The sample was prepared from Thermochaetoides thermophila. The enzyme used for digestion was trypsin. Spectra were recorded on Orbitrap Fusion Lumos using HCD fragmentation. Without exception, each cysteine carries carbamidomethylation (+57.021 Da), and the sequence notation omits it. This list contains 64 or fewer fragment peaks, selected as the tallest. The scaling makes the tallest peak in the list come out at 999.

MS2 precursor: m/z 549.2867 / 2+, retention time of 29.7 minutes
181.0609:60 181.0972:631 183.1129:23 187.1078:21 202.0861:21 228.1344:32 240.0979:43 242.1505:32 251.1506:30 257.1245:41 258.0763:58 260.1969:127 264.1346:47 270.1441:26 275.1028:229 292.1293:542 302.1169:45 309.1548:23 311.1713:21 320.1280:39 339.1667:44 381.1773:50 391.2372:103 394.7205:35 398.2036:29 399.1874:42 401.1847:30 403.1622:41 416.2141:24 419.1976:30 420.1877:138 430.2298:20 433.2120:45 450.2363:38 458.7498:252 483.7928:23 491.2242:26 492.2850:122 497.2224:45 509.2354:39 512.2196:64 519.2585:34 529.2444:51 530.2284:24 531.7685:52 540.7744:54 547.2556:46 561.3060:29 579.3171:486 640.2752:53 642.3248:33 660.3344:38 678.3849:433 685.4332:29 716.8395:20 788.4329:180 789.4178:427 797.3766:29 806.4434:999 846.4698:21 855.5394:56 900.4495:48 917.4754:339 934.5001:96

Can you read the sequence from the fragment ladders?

Precursor neutral mass is 1096.559 Da (m/z 549.2867, charge state 2+).

y series | from C-terminus | start H2O + H+ (19.018):
y2 260.1969: +241.1791 = a mass that would fit K + L/I
y3 391.2372: +131.0403 = M
y4 492.2850: +101.0478 = T
y5 579.3171: +87.0321 = S
y6 678.3849: +99.0678 = V
y7 806.4434: +128.0585 = Q
y8 934.5001: +128.0567 = Q
From the last y ion up to MH+: 163.07 = Y

With a proton (1.007) as the starting point, the b ladder from the N-terminus reads:
b2 292.1293: +291.1220 = a mass that would fit Q + Y
b3 420.1877: +128.0584 = Q
b4 519.2585: +99.0708 = V

So far the sequence reads YQQVSTM[gap 241.1791], with masses in place of the unread parts.

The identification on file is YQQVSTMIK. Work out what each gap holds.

The gap of 241.1791 is IK, calculated 241.179.
The peptide's calculated mass is 1096.559 Da.

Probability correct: 99%
Peak assignments:
ion	m/z
y2	260.1969
y3	391.2372
y4	492.2850
y5	579.3171
y6	678.3849
y7	806.4434
y8	934.5001
b2	292.1293
b3	420.1877
b4	519.2585
y5-18	561.3060
y7-18	788.4329
y7-17	789.4178
y7-18^2+	394.7205
y8-17	917.4754
y8-18^2+	458.7498
b2-17	275.1028
b3-17	403.1622
a2	264.1346
prec-17^2+	540.7744
int VS	187.1078
int QV	228.1344
int QQ	257.1245
int STM-18	302.1169
int STM	320.1280
int QVST	416.2141
int VSTM	419.1976
int STMI	433.2120